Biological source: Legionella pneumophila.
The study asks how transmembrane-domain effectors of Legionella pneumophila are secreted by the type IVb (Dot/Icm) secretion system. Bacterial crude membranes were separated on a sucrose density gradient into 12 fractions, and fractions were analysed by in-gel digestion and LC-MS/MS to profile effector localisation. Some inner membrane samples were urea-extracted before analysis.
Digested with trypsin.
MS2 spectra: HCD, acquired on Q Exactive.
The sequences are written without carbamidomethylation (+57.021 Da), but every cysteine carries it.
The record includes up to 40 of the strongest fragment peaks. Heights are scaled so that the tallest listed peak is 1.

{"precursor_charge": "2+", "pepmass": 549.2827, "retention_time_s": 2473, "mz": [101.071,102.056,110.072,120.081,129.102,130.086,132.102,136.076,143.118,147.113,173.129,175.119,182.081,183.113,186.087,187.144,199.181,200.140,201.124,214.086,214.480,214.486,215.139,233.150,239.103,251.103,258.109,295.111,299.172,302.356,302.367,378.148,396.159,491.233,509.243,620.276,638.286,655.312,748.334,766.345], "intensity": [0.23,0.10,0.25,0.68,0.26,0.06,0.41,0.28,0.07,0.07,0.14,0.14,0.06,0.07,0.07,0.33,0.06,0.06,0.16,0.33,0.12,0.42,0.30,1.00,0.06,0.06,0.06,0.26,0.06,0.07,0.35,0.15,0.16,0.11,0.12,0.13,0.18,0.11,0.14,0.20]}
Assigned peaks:
ion	m/z
y1 +L	132.102
y2 +T	233.150
b2 +FM[Oxidation]	295.111
b3 +T	396.159
b4 +L	509.243
b5 +E	638.286
b6 +Q	766.345
y2-H2O	215.139
b3-H2O	378.148
b4-H2O	491.233
b5-H2O	620.276
b6-H2O	748.334
int. VT-CO	173.129
int. VT-H2O	183.113
int. VT	201.124
int. EQ	258.109
imm Q	101.071
imm E	102.056
imm F	120.081
Rank 1: FM[Oxidation]TLEQVTL (confidence 99%)
Chemical formula: C49H80N10O16S
Matched intensity: 58%
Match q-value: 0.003
Protein's organism: Legionella pneumophila
Precursor neutral mass: 1096.551 Da
Order not shown by the fragments: F1-M2